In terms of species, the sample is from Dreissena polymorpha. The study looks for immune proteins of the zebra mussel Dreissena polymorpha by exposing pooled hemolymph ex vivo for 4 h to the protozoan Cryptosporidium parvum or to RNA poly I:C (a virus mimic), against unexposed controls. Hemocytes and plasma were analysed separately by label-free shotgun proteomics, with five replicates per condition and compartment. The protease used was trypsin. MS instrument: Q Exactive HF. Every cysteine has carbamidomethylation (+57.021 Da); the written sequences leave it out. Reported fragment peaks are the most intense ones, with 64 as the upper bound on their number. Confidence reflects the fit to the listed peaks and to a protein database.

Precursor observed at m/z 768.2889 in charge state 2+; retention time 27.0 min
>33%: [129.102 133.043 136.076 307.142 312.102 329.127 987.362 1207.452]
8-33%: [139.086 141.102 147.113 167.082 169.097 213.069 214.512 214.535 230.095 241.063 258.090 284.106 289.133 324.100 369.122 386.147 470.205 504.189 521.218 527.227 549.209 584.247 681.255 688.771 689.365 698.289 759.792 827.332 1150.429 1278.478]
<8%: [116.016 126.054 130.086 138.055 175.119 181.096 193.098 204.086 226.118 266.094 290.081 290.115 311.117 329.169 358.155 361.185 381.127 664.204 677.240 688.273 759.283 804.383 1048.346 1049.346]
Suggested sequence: CPAGYCENGGYCK
Est. probability: 99%
Chemical formula: C62H90N18O22S3 | Calculated monoisotopic mass: 1534.5639 Da
Labelled peaks:
129.102 y1-H2O+
130.086 y1-NH3+
133.043 a1+
136.076 immonium Y
141.102 internal PA-CO
147.113 y1+
169.097 internal PA
226.118 internal PAG
230.095 a2+
258.090 b2+
289.133 y2-H2O+
290.081 internal CE
290.115 y2-NH3+
307.142 y2+
311.117 b3-H2O+
324.100 internal YC
329.127 b3+
358.155 a4+
386.147 b4+
470.205 y3+
521.218 a5+
527.227 y4+
549.209 b5+
584.247 y5+
688.273 y12++
698.289 y6+
759.283 p-H2O++
759.792 p-H2O++ iso1
827.332 y7+
987.362 y8+
1049.346 b10-NH3+
1150.429 y9+
1207.452 y10+
1278.478 y11+